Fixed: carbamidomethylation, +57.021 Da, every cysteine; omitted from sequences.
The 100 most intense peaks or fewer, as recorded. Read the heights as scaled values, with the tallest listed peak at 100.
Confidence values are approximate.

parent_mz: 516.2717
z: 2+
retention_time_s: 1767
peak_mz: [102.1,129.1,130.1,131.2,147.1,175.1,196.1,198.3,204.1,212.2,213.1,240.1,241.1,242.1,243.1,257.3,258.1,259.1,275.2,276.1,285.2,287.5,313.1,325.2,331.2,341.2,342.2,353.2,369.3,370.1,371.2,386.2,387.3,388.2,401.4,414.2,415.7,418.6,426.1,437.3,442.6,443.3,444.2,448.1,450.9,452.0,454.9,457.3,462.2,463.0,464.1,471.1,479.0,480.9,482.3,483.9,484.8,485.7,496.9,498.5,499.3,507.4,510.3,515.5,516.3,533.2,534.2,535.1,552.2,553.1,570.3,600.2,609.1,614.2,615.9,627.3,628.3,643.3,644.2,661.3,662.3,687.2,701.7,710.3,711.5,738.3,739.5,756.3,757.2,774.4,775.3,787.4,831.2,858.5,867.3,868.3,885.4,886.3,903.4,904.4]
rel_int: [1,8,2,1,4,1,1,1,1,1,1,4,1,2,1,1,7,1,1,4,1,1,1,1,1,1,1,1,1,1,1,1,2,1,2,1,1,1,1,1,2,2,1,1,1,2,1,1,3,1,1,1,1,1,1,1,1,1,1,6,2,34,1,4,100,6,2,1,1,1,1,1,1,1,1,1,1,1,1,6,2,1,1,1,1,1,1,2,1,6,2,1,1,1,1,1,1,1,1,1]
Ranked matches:
#1 EQIKAGEEK	almost certain, 98%
Modified residues: none
Formula: C43H74N12O17
Theoretical neutral mass: 1030.5295 Da
Explained intensity: 40%
Bonds covered: 6 of 8
Species: Mus musculus
Order not fixed by the main ion series: E1-Q2, G6-E7
Assignments: a(1) at 102.1; y(1)-H2O at 129.1; y(1) at 147.1; b(2)-H2O at 240.1; b(2) at 258.1; y(2) at 276.1; y(6) 2+ at 331.2; b(3)-H2O at 353.2; b(3) at 371.2; y(4) at 462.2; y(4) isotope at 463.0; b(4) at 499.3; precursor-H2O 2+ at 507.4; y(5) at 533.2; y(5) isotope at 534.2; b(5)-H2O at 552.2; b(5)-H2O isotope at 553.1; b(5) at 570.3; y(6)-H2O at 643.3; y(6)-H2O isotope at 644.2; y(6) at 661.3; y(6) isotope at 662.3; b(7)-H2O at 738.3; b(7)-H2O isotope at 739.5; b(7) at 756.3; b(7) isotope at 757.2; y(7) at 774.4; y(7) isotope at 775.3

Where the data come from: Species sampled: Mus musculus. Sample details: material: foetal testis; time: embryonic day 16.5; genotype: Spocd1 HA-tagged (Spocd1HA/+); treatment: benzonase; extract: anti-HA immunoprecipitation. Peptides were generated by digestion with trypsin. Which instrument and fragmentation? Orbitrap Fusion Lumos and HCD. Expect fragment mass errors of up to 0.5 m/z.